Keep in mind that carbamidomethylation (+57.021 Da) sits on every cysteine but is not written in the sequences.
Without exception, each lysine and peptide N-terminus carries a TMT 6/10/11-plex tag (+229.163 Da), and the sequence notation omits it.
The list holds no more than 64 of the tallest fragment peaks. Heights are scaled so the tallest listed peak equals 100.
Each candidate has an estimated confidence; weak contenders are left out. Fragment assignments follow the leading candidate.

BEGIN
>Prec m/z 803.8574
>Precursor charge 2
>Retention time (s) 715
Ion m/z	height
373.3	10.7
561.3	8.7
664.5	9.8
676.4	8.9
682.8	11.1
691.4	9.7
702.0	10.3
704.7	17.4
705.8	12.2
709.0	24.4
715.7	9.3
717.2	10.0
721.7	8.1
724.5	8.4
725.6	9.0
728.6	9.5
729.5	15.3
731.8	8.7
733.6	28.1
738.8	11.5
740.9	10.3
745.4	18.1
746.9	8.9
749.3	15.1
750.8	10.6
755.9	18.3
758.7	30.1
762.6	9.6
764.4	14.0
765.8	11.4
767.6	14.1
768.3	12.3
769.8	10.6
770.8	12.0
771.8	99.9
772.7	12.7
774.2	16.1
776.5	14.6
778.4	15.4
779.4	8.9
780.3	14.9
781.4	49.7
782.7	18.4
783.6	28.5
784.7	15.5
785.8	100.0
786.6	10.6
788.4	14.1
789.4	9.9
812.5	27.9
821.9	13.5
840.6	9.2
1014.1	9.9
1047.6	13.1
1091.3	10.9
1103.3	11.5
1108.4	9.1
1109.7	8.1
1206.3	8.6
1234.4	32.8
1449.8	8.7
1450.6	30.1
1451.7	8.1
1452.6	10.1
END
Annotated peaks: 373.3: y3 +PTR, 1103.3: y9, 561.3: b4, 1234.4: b9, 768.3: b6-H2O
Assignment: GGCGPQCCQPTR
How sure: high
Modified residues: only the fixed ones
Elemental formula: C59[13C]4H104N21[15N]O21S3
Monoisotopic mass: 1605.7013 Da
Precursor mass error: -0.7 ppm
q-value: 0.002
Protein's organism: Homo sapiens
Precursor neutral mass: 1605.700 Da
Residues the ladder does not order: G1-C3, P5-Q9, P10-R12

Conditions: The sample under study is from Homo sapiens. The sample: run type: fraction series; material: hiPSC-derived pancreatic endocrine cells and adult pancreatic islets (mixed in TMT pool); extract: basic pH reversed-phase peptide fraction. The digest was prepared with trypsin. Measured on Orbitrap Fusion (CID). Fragment m/z values are accurate only to about 0.5.